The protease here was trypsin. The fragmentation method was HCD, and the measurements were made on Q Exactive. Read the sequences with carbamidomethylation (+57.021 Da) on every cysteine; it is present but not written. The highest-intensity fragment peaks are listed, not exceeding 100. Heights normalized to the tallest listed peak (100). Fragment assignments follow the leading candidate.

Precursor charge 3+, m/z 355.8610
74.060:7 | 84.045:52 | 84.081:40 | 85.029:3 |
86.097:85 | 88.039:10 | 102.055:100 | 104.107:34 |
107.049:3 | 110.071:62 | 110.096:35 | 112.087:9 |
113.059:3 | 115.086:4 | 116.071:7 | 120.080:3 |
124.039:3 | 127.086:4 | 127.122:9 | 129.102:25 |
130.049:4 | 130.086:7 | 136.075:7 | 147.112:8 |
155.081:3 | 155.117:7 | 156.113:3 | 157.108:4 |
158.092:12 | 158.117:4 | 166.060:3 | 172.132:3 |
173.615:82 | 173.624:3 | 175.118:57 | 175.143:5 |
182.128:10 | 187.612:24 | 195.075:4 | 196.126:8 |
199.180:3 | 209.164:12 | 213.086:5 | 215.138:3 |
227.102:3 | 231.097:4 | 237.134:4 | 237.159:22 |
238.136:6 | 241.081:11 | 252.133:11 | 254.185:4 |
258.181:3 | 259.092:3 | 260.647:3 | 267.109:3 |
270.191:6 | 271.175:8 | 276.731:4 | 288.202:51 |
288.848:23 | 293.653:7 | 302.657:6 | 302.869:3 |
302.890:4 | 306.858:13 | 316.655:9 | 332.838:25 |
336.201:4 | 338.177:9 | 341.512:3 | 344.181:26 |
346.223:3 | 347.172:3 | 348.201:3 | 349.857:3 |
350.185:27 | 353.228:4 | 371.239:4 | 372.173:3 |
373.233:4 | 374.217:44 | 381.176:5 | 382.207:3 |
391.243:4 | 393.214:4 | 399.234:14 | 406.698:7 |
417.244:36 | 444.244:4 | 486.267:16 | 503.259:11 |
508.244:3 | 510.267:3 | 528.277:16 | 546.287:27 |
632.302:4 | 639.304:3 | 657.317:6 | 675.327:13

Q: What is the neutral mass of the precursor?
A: 1064.561 Da, i.e. (m/z − 1.00728) × 3.

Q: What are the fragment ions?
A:
immonium E-18: 84.045
immonium K-17: 84.081
immonium L/I: 86.097
immonium E: 102.055
immonium H: 110.071
immonium R-17: 112.087
a1: 127.122
b1: 155.117
y1-18: 157.108
y1-17: 158.092
y1: 175.118
b3-17^2+: 187.612
b3^2+: 196.126
int EE-28: 231.097
int VH: 237.134
b2-17: 237.159
int EE-18: 241.081
b4-17^2+: 252.133
b2: 254.185
int EE: 259.092
b4^2+: 260.647
int HE: 267.109
y2-18: 270.191
y2-17: 271.175
y2: 288.202
b5-17^2+: 316.655
precursor-18^3+: 349.857
precursor-17^3+: 350.185
int EEI: 372.173
b3-18: 373.233
b3-17: 374.217
b6-17^2+: 381.176
b3: 391.243
y3-18: 399.234
y6^2+: 406.698
y3: 417.244
b4-17: 503.259
y4-18: 528.277
y4: 546.287
b5-17: 632.302
y5-18: 657.317
y5: 675.327

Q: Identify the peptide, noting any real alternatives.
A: (+26.02)-KVHEEEIR
Est. probability: 0.85